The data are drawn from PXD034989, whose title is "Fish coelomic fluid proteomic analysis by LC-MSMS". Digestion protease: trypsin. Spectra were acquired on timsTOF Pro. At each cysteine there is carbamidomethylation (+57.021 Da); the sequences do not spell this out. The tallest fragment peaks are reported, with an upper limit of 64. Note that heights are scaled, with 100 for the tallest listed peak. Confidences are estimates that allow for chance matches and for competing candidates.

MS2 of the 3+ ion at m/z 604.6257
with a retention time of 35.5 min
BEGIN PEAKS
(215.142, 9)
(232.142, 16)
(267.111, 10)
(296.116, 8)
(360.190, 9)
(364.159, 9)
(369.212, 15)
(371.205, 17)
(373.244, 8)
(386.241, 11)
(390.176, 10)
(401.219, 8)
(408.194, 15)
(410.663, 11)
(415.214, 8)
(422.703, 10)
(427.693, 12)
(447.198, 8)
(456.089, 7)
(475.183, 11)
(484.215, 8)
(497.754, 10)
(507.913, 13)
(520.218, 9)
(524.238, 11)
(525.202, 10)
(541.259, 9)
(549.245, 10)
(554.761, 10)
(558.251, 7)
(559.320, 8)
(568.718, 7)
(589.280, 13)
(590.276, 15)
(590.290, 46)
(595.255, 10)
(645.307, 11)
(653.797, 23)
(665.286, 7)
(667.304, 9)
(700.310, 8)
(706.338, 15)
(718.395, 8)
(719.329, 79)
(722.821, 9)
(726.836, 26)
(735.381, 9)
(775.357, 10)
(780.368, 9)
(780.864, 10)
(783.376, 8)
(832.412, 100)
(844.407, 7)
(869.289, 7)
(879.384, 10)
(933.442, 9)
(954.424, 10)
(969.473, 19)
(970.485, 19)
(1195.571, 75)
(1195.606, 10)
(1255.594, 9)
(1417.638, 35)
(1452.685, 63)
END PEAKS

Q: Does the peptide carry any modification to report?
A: Yes, modified as follows: oxidation on M1.

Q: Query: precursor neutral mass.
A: 1810.855 Da, which is the difference m/z − 1.00728 multiplied by 3.

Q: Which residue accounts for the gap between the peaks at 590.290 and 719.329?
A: The gap equals 129.039 and corresponds to glutamate (E), which has a residue mass of 129.043.

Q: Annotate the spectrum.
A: 232.14 y2 +GR; 590.29 y6; 719.33 y7 +E; 832.41 y8 +L; 969.47 y9 +H; 1195.57 y11 +PE; 1452.69 y13 +EQ; 726.84 y13^2; 783.38 y14^2 +L; 360.19 b3 +M[Oxidation]VL; 408.19 y8-17^2; 541.26 y10-17^2; 589.28 y11-18^2; 653.80 b11-17^2; 364.16 internal PEH; 970.49 y9 13C

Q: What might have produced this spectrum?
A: M[Oxidation]VLEQPEHLETAADGR
P(correct): 99%
Close rivals: none in contention

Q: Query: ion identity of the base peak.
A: m/z 832.412 is due to y8, that is, the last 8 residues (LETAADGR), charge 1+.

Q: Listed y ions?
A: y2, y6, y7, y8, y9, y11, y13 and y14.

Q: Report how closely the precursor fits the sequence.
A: The calculated m/z is 604.6246, so the error is +1.8 ppm.

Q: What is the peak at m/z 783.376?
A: The peak at m/z 783.376 comes from y14^2, that is, the last 14 residues (LEQPEHLETAADGR), charge 2+.